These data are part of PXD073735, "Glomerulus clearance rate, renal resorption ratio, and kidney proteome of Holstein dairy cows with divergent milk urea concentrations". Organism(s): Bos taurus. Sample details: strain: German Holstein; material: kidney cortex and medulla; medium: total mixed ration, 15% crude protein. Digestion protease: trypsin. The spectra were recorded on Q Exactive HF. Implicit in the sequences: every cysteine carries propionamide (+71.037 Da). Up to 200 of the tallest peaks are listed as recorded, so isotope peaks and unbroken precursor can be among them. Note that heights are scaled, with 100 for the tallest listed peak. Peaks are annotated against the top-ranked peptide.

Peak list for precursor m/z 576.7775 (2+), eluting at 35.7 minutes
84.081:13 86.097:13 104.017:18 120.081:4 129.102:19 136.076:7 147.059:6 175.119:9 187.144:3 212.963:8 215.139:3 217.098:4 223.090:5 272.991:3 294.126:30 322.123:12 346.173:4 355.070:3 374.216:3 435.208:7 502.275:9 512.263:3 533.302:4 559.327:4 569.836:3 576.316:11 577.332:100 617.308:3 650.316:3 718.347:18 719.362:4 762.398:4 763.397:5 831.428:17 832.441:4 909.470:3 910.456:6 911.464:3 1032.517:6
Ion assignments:
86.097: immonium L/I
120.081: immonium F
147.059: a1
175.119: y1
187.144: int LT-CO
215.139: int LT
294.126: a2
322.123: b2
374.216: y4
435.208: b3
502.275: y5
617.308: y6
718.347: y7
831.428: y8
Likeliest peptide: CFLTDQGAAR
Match confidence: 99%
Modified residues: only the fixed ones
Calculated monoisotopic mass: 1151.5393 Da
Precursor mass error: +1.0 ppm
Neutral mass: 1151.540 Da
Residues the ladder does not order: C1-F2, G7-A9